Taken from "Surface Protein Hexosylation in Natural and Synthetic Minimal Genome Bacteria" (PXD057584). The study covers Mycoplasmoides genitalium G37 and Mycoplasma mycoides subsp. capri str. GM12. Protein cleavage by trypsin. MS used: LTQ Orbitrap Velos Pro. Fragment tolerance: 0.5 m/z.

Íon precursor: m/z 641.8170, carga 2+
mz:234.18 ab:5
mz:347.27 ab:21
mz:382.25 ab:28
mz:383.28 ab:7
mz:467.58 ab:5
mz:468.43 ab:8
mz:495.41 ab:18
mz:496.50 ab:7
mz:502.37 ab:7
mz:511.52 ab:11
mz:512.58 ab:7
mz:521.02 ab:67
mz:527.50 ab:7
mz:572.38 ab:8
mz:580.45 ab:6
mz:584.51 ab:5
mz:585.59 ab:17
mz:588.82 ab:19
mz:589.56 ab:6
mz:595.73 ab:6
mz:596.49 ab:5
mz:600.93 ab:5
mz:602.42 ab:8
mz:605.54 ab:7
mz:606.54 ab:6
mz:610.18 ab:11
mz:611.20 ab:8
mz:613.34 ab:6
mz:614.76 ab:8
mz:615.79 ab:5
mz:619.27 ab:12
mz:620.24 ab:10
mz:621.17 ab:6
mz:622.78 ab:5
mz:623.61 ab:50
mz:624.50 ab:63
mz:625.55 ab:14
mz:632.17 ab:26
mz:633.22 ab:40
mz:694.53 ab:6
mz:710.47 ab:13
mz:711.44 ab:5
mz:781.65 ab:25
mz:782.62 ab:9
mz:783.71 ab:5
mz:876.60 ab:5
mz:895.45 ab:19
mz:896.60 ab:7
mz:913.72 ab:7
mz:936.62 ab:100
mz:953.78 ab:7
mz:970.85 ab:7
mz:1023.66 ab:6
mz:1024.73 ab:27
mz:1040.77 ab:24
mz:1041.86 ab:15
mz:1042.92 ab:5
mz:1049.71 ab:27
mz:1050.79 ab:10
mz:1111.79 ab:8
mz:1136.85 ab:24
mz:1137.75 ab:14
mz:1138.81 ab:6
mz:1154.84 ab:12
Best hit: IESGDRYDLSK (confident)
Chemical formula: C54H87N15O21 | Theoretical neutral mass: 1281.6201 Da | Mass error: -0.5 ppm | Explained intensity: 43% | Measured neutral mass: 1281.619 Da | Cleavage: one end was not made by the enzyme | Order not shown by the fragments: G4-D5, Y7-D8
Assignments: 502.37 b5; 521.02 y9^2+; 585.59 y10^2+; 625.55 y5; 633.22 precursor-18^2+; 781.65 y6; 782.62 y6 isotope; 936.62 b8; 953.78 y8; 1023.66 y9-17; 1040.77 y9; 1041.86 y9 isotope; 1049.71 b9; 1050.79 b9 isotope; 1136.85 b10; 1137.75 b10 isotope